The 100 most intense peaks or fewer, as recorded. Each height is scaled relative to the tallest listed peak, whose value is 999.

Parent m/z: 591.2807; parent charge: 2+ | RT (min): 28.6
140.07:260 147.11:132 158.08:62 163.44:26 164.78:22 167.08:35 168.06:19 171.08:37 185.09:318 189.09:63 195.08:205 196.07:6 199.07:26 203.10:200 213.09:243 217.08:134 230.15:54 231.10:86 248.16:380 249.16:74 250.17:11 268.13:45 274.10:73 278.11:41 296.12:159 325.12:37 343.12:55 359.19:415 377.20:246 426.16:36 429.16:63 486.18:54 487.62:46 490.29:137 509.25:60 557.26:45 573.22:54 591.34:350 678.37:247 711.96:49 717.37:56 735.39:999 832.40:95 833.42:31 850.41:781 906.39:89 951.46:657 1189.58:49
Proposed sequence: ETTDGSTIETK
ID confidence: near certain
Chemical formula: C47H80N12O23
Calculated monoisotopic mass: 1180.5459 Da
Share of listed intensity explained: 72%
Bond coverage: 8 of 10
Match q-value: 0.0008
Observed mass: 1180.547 Da
Peptide ends: one end was not made by the enzyme
Stretches of unproven order: E1-T2, S6-T7
Fragment matches:
y1	147.11
internal ST-H2O	171.08
internal ST	189.09
internal TD-H2O	199.07
a2	203.10
b2-H2O	213.09
internal TD	217.08
y2-H2O	230.15
b2	231.10
y2	248.16
y2 isotope	249.16
internal TDG	274.10
y3-H2O	359.19
y3	377.20
b4-H2O	429.16
b5-H2O	486.18
y4	490.29
b6-H2O	573.22
y6	678.37
y7-H2O	717.37
y7	735.39
y8-H2O	832.40
y8	850.41
y9	951.46

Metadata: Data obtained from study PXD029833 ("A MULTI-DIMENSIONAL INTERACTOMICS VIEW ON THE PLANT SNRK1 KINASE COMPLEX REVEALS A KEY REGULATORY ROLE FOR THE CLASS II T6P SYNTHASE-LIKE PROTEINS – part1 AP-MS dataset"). The material is from Arabidopsis thaliana. Peptides were produced with trypsin as the protease.